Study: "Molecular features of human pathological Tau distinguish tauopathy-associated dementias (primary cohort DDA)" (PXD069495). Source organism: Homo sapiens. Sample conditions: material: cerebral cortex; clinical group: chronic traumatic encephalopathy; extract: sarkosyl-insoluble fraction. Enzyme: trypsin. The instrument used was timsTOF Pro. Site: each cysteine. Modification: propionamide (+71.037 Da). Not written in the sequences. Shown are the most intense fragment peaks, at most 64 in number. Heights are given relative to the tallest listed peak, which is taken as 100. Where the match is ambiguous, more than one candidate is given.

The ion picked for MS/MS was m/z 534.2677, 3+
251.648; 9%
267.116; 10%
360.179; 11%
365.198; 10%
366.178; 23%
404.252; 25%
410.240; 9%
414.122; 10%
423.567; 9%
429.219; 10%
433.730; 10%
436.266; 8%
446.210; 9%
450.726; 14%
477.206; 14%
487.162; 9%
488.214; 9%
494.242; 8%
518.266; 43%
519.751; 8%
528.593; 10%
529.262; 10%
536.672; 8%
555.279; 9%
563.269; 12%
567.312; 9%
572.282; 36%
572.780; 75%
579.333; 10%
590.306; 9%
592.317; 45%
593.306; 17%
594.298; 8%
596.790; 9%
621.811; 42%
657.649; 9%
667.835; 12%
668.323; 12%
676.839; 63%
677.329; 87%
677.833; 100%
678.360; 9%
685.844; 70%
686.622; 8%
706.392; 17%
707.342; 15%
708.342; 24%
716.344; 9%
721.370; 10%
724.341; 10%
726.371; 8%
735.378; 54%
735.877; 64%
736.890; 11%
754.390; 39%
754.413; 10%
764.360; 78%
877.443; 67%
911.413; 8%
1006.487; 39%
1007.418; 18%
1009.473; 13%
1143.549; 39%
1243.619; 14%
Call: MVQVHELGCEGISK
ID confidence: 0.99
Mods: only the fixed ones; Bonds covered: 9 of 13; Source protein: Protein transport protein Sec23A (SEC23A, Q15436); Protein's organism: Homo sapiens; Neutral mass: 1599.781 Da; Order taken from the database: C9-E10, G11-K14
Peaks accounted for:
251.648; 9% "?"
267.116; 10% "?"
360.179; 11% "?"
365.198; 10% "?"
366.178; 23% "internal VHE"
404.252; 25% "y4"
410.240; 9% "?"
414.122; 10% "?"
423.567; 9% "?"
429.219; 10% "?"
433.730; 10% "?"
436.266; 8% "?"
446.210; 9% "?"
450.726; 14% "?"
477.206; 14% "?"
487.162; 9% "?"
488.214; 9% "?"
494.242; 8% "?"
518.266; 43% "?"
519.751; 8% "?"
528.593; 10% "precursor-NH3^3"
529.262; 10% "?"
536.672; 8% "?"
555.279; 9% "?"
563.269; 12% "y10-H2O^2"
567.312; 9% "?"
572.282; 36% "y10^2"
572.780; 75% "?"
579.333; 10% "?"
590.306; 9% "?"
592.317; 45% "?"
593.306; 17% "?"
594.298; 8% "?"
596.790; 9% "?"
621.811; 42% "y11^2"
657.649; 9% "?"
667.835; 12% "?"
668.323; 12% "?"
676.839; 63% "y12-H2O^2"
677.329; 87% "y12-NH3^2"
677.833; 100% "y12-NH3^2 isotope"
678.360; 9% "?"
685.844; 70% "y12^2"
686.622; 8% "?"
706.392; 17% "?"
707.342; 15% "y6"
708.342; 24% "?"
716.344; 9% "?"
721.370; 10% "?"
724.341; 10% "b6"
726.371; 8% "y13-H2O^2"
735.378; 54% "y13^2"
735.877; 64% "y13^2 isotope"
736.890; 11% "?"
754.390; 39% "?"
754.413; 10% "?"
764.360; 78% "y7"
877.443; 67% "y8"
911.413; 8% "?"
1006.487; 39% "y9"
1007.418; 18% "?"
1009.473; 13% "?"
1143.549; 39% "y10"
1243.619; 14% "?"